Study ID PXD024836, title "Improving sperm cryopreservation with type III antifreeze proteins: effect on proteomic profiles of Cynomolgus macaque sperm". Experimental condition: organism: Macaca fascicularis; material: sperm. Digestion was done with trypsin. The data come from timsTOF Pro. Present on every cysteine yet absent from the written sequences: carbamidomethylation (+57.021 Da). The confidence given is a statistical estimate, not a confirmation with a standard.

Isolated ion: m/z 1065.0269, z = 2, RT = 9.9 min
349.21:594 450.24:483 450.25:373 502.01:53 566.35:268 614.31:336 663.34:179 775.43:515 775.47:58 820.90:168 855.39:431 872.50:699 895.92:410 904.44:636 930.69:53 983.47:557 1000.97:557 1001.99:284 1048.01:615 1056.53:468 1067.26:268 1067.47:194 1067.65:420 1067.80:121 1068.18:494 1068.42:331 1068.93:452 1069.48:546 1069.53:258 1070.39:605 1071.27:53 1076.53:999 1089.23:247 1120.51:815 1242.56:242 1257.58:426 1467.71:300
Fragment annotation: y6 (775.43), y7 +P (872.50), y14++ (904.44), b4 (450.24), b8 (983.47), b9 +H (1120.51), b10 +H (1257.58), b12 +PL (1467.71), y14-NH3++ (895.92), p-NH3++ (1056.53)
Top candidate: ALHQYNQQHHPLLLECK
Assignment confidence: fairly confident, 90%
Monoisotopic mass: 2128.0636 Da; Mass error: -11.4 ppm; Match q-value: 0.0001; Precursor neutral mass: 2128.039 Da; Order not fixed by the main ion series: A1-H3, Y5-Q8, L13-K17